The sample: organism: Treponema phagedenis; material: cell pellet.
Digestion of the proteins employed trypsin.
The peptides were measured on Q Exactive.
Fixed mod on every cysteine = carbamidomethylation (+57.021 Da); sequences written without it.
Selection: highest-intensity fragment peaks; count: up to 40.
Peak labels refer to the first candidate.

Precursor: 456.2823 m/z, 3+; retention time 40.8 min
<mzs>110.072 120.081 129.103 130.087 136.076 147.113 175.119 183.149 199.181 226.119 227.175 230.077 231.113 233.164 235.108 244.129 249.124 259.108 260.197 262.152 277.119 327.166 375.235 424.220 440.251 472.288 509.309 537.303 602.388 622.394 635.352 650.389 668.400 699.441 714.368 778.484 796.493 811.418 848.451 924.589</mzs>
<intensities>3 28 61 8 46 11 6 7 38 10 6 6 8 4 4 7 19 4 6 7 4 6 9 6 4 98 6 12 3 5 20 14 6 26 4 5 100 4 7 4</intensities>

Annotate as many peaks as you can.
- y1-H2O, 129.103
- y1-NH3, 130.087
- y1, 147.113
- a2, 199.181
- b2, 227.175
- y2, 260.197
- internal PTGA, 327.166
- internal PPTGA, 424.220
- internal PTGAL, 440.251
- internal PPTGAL, 537.303
- y6, 602.388
- b6-H2O, 650.389
- b6, 668.400
- y7, 699.441
- y8-H2O, 778.484
- y8, 796.493
- y9, 924.589

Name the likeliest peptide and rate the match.
LITDKPPTGALLK [99%]

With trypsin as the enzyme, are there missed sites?
No site was missed.

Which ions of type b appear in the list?
b2 and b6.

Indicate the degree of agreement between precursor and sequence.
+1.4 ppm, based on a calculated m/z of 456.2817.